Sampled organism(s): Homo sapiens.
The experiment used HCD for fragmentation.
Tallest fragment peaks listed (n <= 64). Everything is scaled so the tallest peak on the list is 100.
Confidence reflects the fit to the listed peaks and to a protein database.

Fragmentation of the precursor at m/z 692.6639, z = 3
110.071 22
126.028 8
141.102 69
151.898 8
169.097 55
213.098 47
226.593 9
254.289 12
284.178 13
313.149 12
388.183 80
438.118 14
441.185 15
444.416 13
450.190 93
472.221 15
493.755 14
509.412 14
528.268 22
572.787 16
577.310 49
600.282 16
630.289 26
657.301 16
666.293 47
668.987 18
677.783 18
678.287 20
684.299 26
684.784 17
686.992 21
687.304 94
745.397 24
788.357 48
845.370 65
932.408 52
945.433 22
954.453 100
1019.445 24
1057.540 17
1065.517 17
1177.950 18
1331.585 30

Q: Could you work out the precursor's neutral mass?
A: 2074.970 Da, calculated as (m/z − 1.00728) × 3.

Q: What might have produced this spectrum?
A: APPQTHLPSGASSGTGSASATHG, very strong

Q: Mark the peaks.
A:
- 110.071: immonium H
- 141.102: a2
- 169.097: b2
- 213.098: y2
- 313.149: PSGA internal
- 472.221: y5
- 493.755: b10++
- 572.787: b12++
- 577.310: PQTHL internal
- 630.289: y7
- 657.301: y16-H2O++
- 666.293: y16++
- 668.987: y22+++
- 686.992: precursor-NH3+++
- 687.304: y8
- 745.397: b7
- 788.357: y9
- 845.370: y10
- 932.408: y11
- 945.433: y21-H2O++
- 954.453: y21++
- 1019.445: y12
- 1057.540: b11
- 1331.585: y16